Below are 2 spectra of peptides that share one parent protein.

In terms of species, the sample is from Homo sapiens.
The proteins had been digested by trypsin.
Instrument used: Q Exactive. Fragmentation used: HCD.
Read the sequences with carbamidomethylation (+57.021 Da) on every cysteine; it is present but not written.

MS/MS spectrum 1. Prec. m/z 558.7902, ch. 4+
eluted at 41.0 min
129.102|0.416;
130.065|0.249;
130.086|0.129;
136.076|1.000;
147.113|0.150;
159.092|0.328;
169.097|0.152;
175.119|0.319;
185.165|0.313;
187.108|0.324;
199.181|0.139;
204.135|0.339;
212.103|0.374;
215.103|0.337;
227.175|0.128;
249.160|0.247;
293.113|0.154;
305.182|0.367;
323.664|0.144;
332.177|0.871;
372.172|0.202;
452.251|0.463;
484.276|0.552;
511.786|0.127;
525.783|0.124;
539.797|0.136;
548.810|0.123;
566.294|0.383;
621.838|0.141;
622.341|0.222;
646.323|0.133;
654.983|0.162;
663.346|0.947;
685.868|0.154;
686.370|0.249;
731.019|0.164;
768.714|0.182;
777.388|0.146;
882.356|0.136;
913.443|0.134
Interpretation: VDSQEHKIILYENPNFTGK (prob. 99%)
Peaks accounted for:
immonium Y 136.076
y6 663.346
y6++ 332.177
y4 452.251
y1-H2O 129.102
y5 566.294
int(NP) 212.103
y3 305.182
y2 204.135
b2 215.103
a2 187.108
int(YE) 293.113
y1 147.113
y7 777.388
y6-NH3++ 323.664
int(II-CO) 199.181
y6-NH3 646.323
y1-NH3 130.086
int(II) 227.175
b9++ 525.783

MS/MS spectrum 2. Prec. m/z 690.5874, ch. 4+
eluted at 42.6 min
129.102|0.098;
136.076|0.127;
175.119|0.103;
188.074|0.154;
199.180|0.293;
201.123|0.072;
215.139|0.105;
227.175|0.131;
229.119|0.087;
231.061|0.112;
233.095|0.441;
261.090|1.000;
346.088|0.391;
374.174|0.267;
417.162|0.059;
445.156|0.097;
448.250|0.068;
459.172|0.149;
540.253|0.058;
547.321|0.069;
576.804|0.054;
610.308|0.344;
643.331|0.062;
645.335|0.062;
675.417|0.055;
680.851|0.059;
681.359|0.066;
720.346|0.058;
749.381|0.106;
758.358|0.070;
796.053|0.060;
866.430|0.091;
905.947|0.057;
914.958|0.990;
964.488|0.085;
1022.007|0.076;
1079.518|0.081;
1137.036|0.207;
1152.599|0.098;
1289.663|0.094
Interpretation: MEIIDDDVPSFHAHGYQEKVSSVR (prob. 99%)
Peaks accounted for:
b2 261.090
y16++ 914.958
a2 233.095
int(DDD) 346.088
y16+++ 610.308
int(II-CO) 199.180
b3 374.174
y20++ 1137.036
int(IDDD) 459.172
int(II) 227.175
immonium Y 136.076
int(DD) 231.061
y13++ 749.381
y1 175.119
y10 1152.599
int(DDDV) 445.156
y11 1289.663
y15++ 866.430
int(ID) 229.119
y17++ 964.488
y19++ 1079.518
y18++ 1022.007
int(ID-CO) 201.123
y20+++ 758.358
y5 547.321
y4 448.250
y12++ isotope 681.359
y17+++ 643.331
y11++ 645.335
y21+++ 796.053
y12++ 680.851
int(PSFHA) 540.253
y16-H2O++ 905.947
y6 675.417
y10++ 576.804

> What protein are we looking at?
Beta-crystallin B2 (CRYBB2, P43320).

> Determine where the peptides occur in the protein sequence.
VDSQEHKIILYENPNFTGK (102-120), MEIIDDDVPSFHAHGYQEKVSSVR (122-145).

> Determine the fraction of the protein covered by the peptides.
43 of the 205 residues, or 21%.